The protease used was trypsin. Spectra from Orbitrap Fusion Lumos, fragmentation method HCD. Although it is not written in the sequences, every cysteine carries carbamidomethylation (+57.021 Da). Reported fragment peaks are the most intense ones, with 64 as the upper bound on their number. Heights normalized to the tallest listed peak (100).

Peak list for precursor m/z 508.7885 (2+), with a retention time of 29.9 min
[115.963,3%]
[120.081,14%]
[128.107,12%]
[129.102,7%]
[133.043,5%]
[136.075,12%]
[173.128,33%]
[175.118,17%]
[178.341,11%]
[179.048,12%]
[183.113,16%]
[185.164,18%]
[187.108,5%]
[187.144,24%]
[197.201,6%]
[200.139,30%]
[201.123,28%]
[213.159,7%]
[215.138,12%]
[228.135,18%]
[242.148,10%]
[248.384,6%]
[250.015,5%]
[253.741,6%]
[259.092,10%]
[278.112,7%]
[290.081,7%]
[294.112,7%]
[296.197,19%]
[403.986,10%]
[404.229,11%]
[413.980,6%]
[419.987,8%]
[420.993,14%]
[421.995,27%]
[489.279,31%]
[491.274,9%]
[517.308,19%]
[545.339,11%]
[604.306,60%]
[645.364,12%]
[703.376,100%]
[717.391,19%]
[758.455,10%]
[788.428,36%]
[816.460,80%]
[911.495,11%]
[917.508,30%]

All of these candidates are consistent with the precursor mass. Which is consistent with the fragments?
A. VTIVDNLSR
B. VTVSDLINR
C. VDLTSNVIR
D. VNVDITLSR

Result: A, VTIVDNLSR. Matched b and y ion counts: 7 for A, 5 for B, 2 for C and 2 for D.

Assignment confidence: firm
Peak identities: 173.128 a(2); 175.118 y(1); 183.113 b(2)-18; 185.164 internal-IV-28; 187.144 internal-TI-28; 200.139 internal-NL-28; 201.123 b(2); 213.159 internal-IV; 215.138 internal-TI; 228.135 internal-NL; 296.197 b(3)-18; 489.279 y(4); 604.306 y(5); 703.376 y(6); 816.460 y(7); 917.508 y(8)